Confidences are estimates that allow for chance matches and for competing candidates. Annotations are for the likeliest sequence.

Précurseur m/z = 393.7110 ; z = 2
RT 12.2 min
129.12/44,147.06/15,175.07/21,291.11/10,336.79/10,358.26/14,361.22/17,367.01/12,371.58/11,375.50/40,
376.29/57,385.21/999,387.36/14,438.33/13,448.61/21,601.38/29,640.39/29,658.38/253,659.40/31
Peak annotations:
- y5, 601.38
- y6, 658.38
- y1-H2O, 129.12
- y6 isotope, 659.40
Proposed peptide: KGYFGSK, probability 0.99
Modified residues: none | Formula: C37H55N9O10 | Calculated monoisotopic mass: 785.4072 Da | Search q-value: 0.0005 | Observed mass: 785.407 Da

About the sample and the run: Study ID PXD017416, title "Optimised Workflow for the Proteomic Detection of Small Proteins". Sample from Bacillus subtilis subsp. subtilis str. 168. Protease: trypsin. Acquired with CID fragmentation. Fragments were measured at unit resolution, so match them within 0.5 m/z.